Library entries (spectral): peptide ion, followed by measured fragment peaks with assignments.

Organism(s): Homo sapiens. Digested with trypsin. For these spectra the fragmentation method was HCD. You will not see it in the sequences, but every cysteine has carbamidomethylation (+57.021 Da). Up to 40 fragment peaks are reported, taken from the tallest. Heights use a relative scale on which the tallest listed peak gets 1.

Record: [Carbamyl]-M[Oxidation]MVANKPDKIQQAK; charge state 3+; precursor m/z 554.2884
129.1022;0.90 = y1-18
147.1128;0.11 = y1
163.0538;0.10 = a1
191.0485;0.63 = b1
203.1212;0.19
218.1500;0.14 = y2
226.1186;0.32
229.0641;1.00
241.0640;0.12
243.1449;0.18 = internal NK
277.0673;0.14
297.1557;0.14
305.0623;0.47
322.0891;0.12 = b2
341.1822;0.11 = internal KPD
346.2083;0.11 = y3
376.1358;0.40
404.1309;0.10
464.2659;0.15 = y8(2+)
474.2667;0.18 = y4
497.3193;0.33
514.2794;0.11
528.3133;0.11 = y9(2+)
585.3370;0.10 = y10(2+)
587.3505;0.15 = y5
610.4036;0.18
612.3409;0.15 = y11-17(2+)
620.8535;0.46 = y11(2+)
659.3464;0.15
670.3866;0.18 = y12(2+)
715.4467;0.14 = y6
723.3441;0.13
735.9068;0.14 = y13(2+)
760.3948;0.21
781.4198;0.10
824.3935;0.17
830.4744;0.12 = y7
873.4769;0.13
927.5254;0.96 = y8
937.4744;0.10
Confidence: confident, 98%